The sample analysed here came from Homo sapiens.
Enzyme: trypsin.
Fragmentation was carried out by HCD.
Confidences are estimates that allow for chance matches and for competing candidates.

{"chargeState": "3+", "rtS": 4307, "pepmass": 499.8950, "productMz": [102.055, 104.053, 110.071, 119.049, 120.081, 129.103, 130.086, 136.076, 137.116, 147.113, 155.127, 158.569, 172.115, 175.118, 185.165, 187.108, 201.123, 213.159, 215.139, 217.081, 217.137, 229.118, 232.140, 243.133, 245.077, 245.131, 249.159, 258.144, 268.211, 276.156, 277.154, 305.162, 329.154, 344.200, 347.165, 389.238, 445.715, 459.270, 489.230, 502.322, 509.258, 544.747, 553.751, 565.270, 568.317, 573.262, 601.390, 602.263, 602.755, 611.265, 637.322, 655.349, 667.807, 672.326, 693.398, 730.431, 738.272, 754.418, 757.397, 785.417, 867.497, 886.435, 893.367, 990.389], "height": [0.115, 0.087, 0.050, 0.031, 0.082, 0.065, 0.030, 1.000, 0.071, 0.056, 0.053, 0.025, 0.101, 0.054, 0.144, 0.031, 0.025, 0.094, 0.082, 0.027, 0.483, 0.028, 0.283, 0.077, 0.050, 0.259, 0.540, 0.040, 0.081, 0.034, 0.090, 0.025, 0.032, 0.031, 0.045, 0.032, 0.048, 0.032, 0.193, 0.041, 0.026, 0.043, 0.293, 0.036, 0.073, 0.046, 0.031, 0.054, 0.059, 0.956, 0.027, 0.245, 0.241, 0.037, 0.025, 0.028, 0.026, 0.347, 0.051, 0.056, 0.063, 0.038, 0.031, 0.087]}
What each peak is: 102.055 (E immonium), 136.076 (Y immonium), 175.118 (y1), 201.123 (internal LD-CO), 217.081 (internal ES), 229.118 (internal LD), 232.140 (y2), 243.133 (y4-H2O 2+), 245.077 (internal DE), 249.159 (a2), 277.154 (b2), 329.154 (y3-H2O), 347.165 (y3), 445.715 (y8 2+), 489.230 (y9 2+), 544.747 (y10-H2O 2+), 553.751 (y10 2+), 602.263 (y11-H2O 2+), 602.755 (y11-NH3 2+), 611.265 (y11 2+), 667.807 (y12 2+), 672.326 (y5-NH3)
Putative peptide: YLDESSGGWRDGR
Posterior probability: 99%
Theoretical neutral mass: 1496.6644 Da | Precursor mass error: -0.8 ppm | Bonds covered: 8 of 12 | From protein: Deoxyribonuclease-2-alpha (DNASE2, O00115) | Protein positions: 53-65 | Species: Homo sapiens | Observed mass: 1496.663 Da | Order not shown by the fragments: S6-R10